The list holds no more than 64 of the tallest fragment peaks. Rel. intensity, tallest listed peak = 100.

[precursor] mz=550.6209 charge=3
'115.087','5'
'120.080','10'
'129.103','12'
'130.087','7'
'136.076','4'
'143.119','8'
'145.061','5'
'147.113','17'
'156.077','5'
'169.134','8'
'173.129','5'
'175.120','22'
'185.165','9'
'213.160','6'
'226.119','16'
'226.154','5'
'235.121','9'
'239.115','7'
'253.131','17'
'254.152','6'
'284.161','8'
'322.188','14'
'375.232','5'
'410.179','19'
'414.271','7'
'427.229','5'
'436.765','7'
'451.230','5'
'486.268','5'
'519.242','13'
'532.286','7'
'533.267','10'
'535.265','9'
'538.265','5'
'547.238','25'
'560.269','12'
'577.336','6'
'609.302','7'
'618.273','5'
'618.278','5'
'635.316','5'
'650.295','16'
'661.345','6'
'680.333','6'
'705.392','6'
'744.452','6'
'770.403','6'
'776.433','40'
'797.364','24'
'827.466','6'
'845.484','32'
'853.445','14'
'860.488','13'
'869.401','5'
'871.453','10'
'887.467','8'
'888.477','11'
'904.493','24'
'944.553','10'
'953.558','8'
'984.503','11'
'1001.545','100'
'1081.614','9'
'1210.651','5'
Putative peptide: KADSSAPLTVAASPTPH 0.90
Molecular formula: C71H116N20O25
Calculated monoisotopic mass: 1648.8420 Da
Intensity explained: 16%
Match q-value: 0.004
Cleavage: one end was not made by the enzyme
Order taken from the database: K1-A6, P7-L8, P14-T15
Peak identities: 253.13 -> y2 | 226.12 -> y4++ | 853.45 -> b9-H2O | 560.27 -> b6 | 871.45 -> b9 | 235.12 -> y2-H2O | 609.30 -> y6 | 680.33 -> y7 | 770.40 -> b8 | 156.08 -> y1 | 538.27 -> y5 | 427.23 -> b9-H2O++ | 451.23 -> y4

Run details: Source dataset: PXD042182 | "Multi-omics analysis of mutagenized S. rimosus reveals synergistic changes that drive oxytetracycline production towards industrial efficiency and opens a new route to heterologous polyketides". This sample is of Streptomyces rimosus subsp. rimosus origin. The sample: material: cells. Digestion: trypsin. Mass spectrometer used: Q Exactive HF. Note that fragments of known charge are reported as if singly charged.